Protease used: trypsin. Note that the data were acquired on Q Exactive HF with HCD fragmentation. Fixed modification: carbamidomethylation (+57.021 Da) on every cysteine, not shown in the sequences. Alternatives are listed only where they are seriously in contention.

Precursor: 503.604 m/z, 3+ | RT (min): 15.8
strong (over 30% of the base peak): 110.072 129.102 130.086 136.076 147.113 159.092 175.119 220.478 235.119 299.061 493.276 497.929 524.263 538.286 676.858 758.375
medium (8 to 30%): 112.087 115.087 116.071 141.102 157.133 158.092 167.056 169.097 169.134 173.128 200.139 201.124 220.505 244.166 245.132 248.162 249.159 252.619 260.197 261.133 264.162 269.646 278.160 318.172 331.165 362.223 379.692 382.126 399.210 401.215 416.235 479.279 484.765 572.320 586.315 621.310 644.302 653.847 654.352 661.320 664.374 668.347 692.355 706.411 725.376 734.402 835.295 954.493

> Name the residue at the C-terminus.
R = arginine.

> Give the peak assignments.
ion	m/z
y1	175.119
y3	524.263
y4	661.320
y4²⁺	331.165
y5	758.375
y5²⁺	379.692
y7	954.493
y10²⁺	676.858
b3	399.210
b4²⁺	278.160
b8²⁺	493.276
b9²⁺	586.315
y1-NH3	158.092
y4-NH3	644.302
y10-NH3²⁺	668.347
b4-NH3	538.286
b4-NH3²⁺	269.646
b5-NH3²⁺	318.172
b6-NH3	734.402
b7-NH3²⁺	416.235
b8-NH3²⁺	484.765
p-NH3³⁺	497.929
int. PH	235.119
imm H	110.072
imm R-NH3	112.087
imm Y	136.076
imm W	159.092

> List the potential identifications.
RQNRPVPHWYR [near certain]

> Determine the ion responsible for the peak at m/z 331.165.
m/z 331.165 is due to y4²⁺, that is, the last 4 residues (HWYR), charge 2+.

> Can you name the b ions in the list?
b3, b4, b8 and b9.

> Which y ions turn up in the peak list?
y1, y3, y4, y5, y7 and y10.